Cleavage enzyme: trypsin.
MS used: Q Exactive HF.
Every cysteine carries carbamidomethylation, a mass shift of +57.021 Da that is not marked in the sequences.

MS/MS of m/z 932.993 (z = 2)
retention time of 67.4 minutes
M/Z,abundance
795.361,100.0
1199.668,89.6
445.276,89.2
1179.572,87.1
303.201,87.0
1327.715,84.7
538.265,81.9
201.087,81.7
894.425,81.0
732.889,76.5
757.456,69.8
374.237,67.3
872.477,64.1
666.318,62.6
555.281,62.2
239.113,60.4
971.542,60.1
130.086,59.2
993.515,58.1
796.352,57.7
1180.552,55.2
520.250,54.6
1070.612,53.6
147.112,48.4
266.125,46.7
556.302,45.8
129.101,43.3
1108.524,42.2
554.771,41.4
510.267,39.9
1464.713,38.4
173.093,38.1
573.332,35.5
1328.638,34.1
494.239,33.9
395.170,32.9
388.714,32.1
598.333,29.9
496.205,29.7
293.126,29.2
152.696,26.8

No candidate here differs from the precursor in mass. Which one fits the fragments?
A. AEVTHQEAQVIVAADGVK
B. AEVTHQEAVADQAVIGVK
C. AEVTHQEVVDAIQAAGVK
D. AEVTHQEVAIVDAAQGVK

Chosen: C (AEVTHQEVVDAIQAAGVK). Count the b and y ions that match: 10 for A, 10 for B, 21 for C and 13 for D.

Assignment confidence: 99%
Explained peaks: {"y1-H2O": 129.101, "y1-NH3": 130.086, "y1": 147.112, "a2": 173.093, "b2": 201.087, "internal TH": 239.113, "internal HQ": 266.125, "y3": 303.201, "y4": 374.237, "y5": 445.276, "a5": 510.267, "b5-H2O": 520.250, "b5": 538.265, "b10^2": 554.771, "y6-NH3": 556.302, "y6": 573.332, "b6": 666.318, "y14^2": 732.889, "y8": 757.456, "b7": 795.361, "y9": 872.477, "b8": 894.425, "y10": 971.542, "b9": 993.515, "y11": 1070.612, "b10": 1108.524, "b11": 1179.572, "y12": 1199.668, "y13": 1327.715}